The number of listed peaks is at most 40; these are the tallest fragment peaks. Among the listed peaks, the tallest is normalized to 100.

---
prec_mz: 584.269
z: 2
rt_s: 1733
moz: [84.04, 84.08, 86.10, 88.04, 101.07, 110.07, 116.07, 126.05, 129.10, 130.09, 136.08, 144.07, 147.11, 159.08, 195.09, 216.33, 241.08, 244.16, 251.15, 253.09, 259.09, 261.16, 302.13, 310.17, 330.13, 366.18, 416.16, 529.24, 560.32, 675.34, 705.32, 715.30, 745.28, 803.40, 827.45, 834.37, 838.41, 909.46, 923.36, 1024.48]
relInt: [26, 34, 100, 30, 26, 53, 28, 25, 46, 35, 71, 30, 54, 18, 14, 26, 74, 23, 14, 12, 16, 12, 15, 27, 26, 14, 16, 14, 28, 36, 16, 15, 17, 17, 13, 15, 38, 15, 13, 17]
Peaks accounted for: y1 = 147.11; y2 = 310.17; y4 = 560.32; y5 = 675.34; y6 = 838.41; y7 = 909.46; y8 = 1024.48; b1 = 144.07; b2 = 259.09; b3 = 330.13; b6 = 745.28; y1-18 = 129.10; y1-17 = 130.09; b2-18 = 241.08; a1 = 116.07; a3 = 302.13; int HL = 251.15; int DH = 253.09; int DHL = 366.18; int YDH = 416.16; int YDHL = 529.24; immonium K-17 = 84.08; immonium L/I = 86.10; immonium D = 88.04; immonium H = 110.07; immonium Y = 136.08
Leading candidate: [Acetyl]-TDAYDHLYK
Confidence in the match: 99%
Modifications: acetylation on the N-terminus
Explained intensity: 77%
Species: Giardia duodenalis
Order not fixed by the main ion series: none

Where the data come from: Derived from Giardia duodenalis assemblage B. The sample: strain: WBC6; material: trophozoites; genotype: wild type (untransfected); medium: modified TYI-S-33. The enzyme used for digestion was trypsin. Run on Q Exactive HF, fragmented with HCD.